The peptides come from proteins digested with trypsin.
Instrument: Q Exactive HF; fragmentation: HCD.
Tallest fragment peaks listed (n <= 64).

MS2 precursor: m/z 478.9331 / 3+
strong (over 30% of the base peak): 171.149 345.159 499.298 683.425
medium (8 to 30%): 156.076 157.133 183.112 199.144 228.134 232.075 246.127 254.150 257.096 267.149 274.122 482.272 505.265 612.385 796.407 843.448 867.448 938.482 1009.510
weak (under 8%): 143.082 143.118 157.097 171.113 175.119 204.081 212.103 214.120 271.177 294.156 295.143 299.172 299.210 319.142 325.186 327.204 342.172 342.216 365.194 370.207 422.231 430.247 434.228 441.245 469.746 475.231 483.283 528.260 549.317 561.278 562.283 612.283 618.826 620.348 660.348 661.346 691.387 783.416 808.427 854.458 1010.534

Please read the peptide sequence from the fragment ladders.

For precursor m/z 478.9331 and charge 3+: neutral mass 1433.777 Da.

The y-ion series, read from the C-terminus, with a start of 19.018 (water plus a proton):
y1 156.076: +137.058 = H
y2 319.142: +163.066 = Y
y(n) 475.231: +156.089 = a gap that could be R, or G + V
y(n) 612.283: +137.052 = H
y(n) 796.407: +184.124 = a gap that could be A + L/I
y(n) 867.448: +71.041 = A
y(n) 938.482: +71.034 = A
y(n) 1009.510: +71.028 = A
From the final y ion to the full peptide (MH+): 425.27 = a gap that this step does not resolve

Starting from a proton (1.007), the b series reads from the N-terminus:
b2 199.144: +198.137 = maybe V + V
b(n) 327.204: +128.060 = a gap that could be Q, or A + G

Given the precursor mass, the b ion at 327.204 and the y ion at 1009.510 break bonds that are 99.08 apart: V

Partial sequence: [198.137 Da][128.060 Da]VAAA[184.124 Da]H[156.089 Da]YH.

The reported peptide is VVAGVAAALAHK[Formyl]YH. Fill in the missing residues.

VV weighs 198.137, for the gap of 198.137.
AG weighs 128.059, for the gap of 128.060.
LA weighs 184.121, for the gap of 184.124.
K[Formyl] weighs 156.090, for the gap of 156.089.
The whole peptide comes to 1433.778 Da, against 1433.777 measured.

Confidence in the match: probable, 90%
Peak identities:
- y1, 156.076
- a2, 171.149
- b2, 199.144
- int. AAA, 214.120
- int. VAG, 228.134
- int. AGVA, 299.172
- a4, 299.210
- y2, 319.142
- b4, 327.204
- y5 2+, 342.172
- int. AHK[Formyl], 365.194
- y7 2+, 434.228
- y8 2+, 469.746
- y3, 475.231
- y9 2+, 505.265
- int. AHK[Formyl]Y, 528.260
- y4, 612.283
- y12 2+, 618.826
- y6, 796.407
- y7, 867.448
- y8, 938.482
- y9, 1009.510